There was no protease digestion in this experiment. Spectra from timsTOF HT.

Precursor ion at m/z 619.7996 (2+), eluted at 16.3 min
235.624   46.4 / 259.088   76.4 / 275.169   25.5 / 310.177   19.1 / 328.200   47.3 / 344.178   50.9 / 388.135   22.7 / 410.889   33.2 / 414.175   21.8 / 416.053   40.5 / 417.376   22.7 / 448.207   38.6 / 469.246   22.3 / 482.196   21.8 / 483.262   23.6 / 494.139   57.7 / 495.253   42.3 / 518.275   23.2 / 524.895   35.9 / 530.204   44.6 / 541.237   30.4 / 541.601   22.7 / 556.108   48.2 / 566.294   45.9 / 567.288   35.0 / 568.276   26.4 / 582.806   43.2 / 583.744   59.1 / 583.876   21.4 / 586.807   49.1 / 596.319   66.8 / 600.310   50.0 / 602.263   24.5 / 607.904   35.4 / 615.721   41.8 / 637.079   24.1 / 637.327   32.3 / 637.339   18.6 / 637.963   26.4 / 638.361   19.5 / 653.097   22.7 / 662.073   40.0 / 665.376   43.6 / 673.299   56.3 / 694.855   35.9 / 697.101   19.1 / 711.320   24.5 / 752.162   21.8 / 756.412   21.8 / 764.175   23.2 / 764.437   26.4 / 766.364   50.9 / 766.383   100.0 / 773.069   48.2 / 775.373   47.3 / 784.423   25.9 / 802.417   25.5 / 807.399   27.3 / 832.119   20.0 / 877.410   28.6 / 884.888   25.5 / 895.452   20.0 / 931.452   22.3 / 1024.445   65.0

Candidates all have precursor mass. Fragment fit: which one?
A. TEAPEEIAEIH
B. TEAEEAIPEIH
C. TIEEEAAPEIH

Answer: C

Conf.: 0.99
Peak labels:
- b_3, 344.178
- y_8(2+), 448.207
- y_4, 495.253
- y_5, 566.294
- b_5, 602.263
- y_6, 637.327
- b_6, 673.299
- y_7, 766.364
- y_8-H2O, 877.410
- y_9, 1024.445